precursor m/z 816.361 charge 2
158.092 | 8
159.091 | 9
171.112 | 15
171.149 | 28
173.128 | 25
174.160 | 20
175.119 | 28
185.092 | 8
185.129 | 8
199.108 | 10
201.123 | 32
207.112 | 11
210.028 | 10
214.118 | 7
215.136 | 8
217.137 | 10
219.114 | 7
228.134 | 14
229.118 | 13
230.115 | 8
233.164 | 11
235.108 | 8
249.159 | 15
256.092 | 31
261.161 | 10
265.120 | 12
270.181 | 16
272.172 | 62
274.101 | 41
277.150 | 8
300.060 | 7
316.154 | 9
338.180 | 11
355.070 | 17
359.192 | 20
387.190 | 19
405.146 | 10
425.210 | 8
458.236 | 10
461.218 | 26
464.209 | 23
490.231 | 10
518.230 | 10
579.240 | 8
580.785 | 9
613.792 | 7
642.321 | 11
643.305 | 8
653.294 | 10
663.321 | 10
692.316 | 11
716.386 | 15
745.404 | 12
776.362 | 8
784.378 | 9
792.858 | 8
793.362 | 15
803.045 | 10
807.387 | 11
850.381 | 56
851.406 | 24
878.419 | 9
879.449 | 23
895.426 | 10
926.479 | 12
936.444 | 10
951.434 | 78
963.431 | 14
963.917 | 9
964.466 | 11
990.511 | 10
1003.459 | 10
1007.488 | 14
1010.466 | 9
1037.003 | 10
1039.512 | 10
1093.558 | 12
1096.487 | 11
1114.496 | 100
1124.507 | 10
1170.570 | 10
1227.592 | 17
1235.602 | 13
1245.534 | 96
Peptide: GTDIMYTGTIDCWR
Reliability: 0.99
PTMs: none
Chemical formula: C70H106N18O23S2
Calculated monoisotopic mass: 1630.7120 Da
Bond coverage: 10 of 13
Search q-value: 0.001
Peak labels: 175.12 y1, 464.21 y3, 579.24 y4, 692.32 y5, 793.36 y6, 850.38 y7, 951.43 y8, 1114.50 y9, 1245.53 y10, 274.10 b3, 387.19 b4, 518.23 b5, 158.09 y1-NH3, 1096.49 y9-H2O, 256.09 b3-H2O, 359.19 a4, 490.23 a5, 159.09 W immonium

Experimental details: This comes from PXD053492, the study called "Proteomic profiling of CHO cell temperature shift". Species of origin: Cricetulus griseus. Conditions of this sample: strain: CHO-K1 (monoclonal antibody producing); material: cells; medium: SFM-II; treatment: temperature shift to 31 °C. Protease: trypsin. Tandem mass spectra were obtained on Orbitrap Eclipse by means of HCD fragmentation.